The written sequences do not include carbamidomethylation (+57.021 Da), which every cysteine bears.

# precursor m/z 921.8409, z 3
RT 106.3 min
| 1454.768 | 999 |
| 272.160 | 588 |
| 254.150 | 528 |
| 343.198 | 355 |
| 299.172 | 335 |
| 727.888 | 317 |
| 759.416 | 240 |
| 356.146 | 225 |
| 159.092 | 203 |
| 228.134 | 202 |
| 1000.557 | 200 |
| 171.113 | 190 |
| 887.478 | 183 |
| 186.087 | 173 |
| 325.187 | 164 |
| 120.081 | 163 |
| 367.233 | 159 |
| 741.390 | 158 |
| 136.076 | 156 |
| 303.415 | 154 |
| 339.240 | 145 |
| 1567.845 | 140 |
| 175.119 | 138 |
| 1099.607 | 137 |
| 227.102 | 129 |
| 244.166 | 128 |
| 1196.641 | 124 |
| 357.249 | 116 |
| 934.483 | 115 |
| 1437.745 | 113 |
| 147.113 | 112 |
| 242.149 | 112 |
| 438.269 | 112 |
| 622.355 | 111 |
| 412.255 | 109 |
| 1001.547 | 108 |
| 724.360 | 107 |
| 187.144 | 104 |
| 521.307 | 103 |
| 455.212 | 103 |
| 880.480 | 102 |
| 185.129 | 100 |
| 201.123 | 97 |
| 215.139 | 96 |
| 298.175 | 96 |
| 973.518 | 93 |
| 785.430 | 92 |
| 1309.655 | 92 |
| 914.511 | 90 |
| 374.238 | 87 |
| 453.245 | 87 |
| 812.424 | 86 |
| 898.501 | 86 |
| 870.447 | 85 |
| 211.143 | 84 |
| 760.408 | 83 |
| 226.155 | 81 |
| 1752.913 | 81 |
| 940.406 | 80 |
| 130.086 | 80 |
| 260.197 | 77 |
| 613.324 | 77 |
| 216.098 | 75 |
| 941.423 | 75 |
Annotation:
* 120.081 = Imm-F
* 130.086 = y1-NH3+
* 147.113 = y1+
* 171.113 = b2+
* 185.129 = int LA
* 186.087 = int AN
* 187.144 = int TL-CO
* 201.123 = int SL
* 211.143 = int LP
* 215.139 = int TL
* 227.102 = int PE
* 228.134 = int LN
* 242.149 = int IQ
* 244.166 = a3+
* 254.150 = b3-H2O+
* 260.197 = y2+
* 272.160 = b3+
* 299.172 = int LNA
* 343.198 = int GTLA
* 356.146 = int PEE
* 367.233 = b4-H2O+
* 374.238 = y3+
* 412.255 = int LLNA
* 438.269 = b5-H2O+
* 455.212 = int PEEV
* 521.307 = y4+
* 622.355 = y5+
* 727.888 = y12++
* 759.416 = y6+
* 870.447 = y7-NH3+
* 880.480 = b10-H2O+
* 887.478 = y7+
* 898.501 = b10+
* 1000.557 = y8+
* 1099.607 = y9+
* 1437.745 = y12-NH3+
* 1454.768 = y12+
* 1567.845 = y13+
* 1752.913 = y15+
Assignment: IGTLAGANSLLNALPEEVIQHTFNLK - 0.99
Formula: C124H203N33O38; Error: +1.5 ppm; Share of listed intensity explained: 72%; Bonds covered: 15 of 25; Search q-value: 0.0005; Precursor neutral mass: 2762.501 Da; Order taken from the database: I1-G2, L4-L10, N12-A13, P15-E17

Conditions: The protease used was trypsin. Fragment ions were generated by HCD.